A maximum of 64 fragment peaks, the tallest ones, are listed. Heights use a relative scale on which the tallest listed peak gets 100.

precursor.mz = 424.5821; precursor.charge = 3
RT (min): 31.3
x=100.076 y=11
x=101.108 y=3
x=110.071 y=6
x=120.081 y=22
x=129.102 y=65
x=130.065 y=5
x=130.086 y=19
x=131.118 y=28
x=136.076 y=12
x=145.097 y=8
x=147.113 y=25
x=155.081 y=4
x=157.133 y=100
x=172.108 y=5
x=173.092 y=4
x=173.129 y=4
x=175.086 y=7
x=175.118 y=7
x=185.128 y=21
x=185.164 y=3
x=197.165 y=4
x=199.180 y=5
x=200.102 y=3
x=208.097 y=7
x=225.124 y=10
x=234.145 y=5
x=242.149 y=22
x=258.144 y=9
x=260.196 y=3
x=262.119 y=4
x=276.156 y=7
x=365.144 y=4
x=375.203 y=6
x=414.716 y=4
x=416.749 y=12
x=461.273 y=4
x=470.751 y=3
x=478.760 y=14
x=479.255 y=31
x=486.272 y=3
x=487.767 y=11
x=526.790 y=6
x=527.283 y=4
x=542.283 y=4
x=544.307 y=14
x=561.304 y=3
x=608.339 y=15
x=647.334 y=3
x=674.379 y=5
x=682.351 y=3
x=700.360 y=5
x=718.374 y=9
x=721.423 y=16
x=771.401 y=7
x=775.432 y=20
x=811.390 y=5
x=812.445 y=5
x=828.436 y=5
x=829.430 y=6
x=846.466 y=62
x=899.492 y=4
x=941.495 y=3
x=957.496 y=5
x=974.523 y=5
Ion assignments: Imm-K (101.108); y1-H2O (129.102); y1-NH3 (130.086); internal-AT-CO (145.097); y1 (147.113); internal-AT-H2O (155.081); a2 (157.133); internal-QA-CO (172.108); internal-AT (173.092); b2 (185.128); internal-QA (200.102); internal-LQ (242.149); y2-H2O (258.144); y2 (276.156); y8-H2O^2 (478.760); y8-NH3^2 (479.255); y8^2 (487.767); y9^2 (544.307); y4 (561.304); y5 (674.379); y6 (775.432); y7-NH3 (829.430); y7 (846.466); y8-NH3 (957.496); y8 (974.523)
Best candidate: AILQATLREEK
Match confidence: confident, 99%
Next best: none in contention
Calculated mass: 1270.7245 Da | Cleavages seen: 8 of 10 | Measured neutral mass: 1270.724 Da | Residues the ladder does not order: A1-I2, R8-E9

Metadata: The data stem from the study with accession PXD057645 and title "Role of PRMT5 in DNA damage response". Sample origin: Homo sapiens. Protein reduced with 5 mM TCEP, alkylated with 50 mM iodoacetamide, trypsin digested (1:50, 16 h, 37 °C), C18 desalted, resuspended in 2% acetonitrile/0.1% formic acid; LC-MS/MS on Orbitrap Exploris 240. Protease for the digest: trypsin. MS instrument: Orbitrap Exploris 240 | fragmentation: HCD.